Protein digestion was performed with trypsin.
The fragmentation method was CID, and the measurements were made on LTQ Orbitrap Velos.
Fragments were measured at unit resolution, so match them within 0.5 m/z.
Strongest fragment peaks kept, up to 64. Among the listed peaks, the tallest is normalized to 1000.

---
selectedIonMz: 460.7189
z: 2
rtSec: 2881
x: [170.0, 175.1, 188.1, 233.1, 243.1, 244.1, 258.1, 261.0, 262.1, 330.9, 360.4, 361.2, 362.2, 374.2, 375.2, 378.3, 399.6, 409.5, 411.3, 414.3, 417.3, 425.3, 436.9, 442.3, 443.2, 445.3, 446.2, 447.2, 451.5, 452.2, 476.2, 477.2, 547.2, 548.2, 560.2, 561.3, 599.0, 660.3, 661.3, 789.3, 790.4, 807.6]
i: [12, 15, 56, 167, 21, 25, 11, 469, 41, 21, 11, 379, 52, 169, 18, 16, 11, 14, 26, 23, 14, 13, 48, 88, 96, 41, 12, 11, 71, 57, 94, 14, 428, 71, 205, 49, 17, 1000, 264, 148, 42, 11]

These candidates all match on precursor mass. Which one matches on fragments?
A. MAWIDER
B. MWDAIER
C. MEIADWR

Selected: C, MEIADWR.

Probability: 99%
Fragment annotation:
- y1, 175.1
- y2, 361.2
- y3, 476.2
- y4, 547.2
- y5, 660.3
- y5^2, 330.9
- y6, 789.3
- b2, 261.0
- b3, 374.2
- b4, 445.3
- b5, 560.2
- b2-H2O, 243.1
- a2, 233.1
- y2 13C, 362.2
- b3 13C, 375.2
- b4 13C, 446.2
- y3 13C, 477.2
- y4 13C, 548.2
- b5 13C, 561.3
- y5 13C, 661.3
- y6 13C, 790.4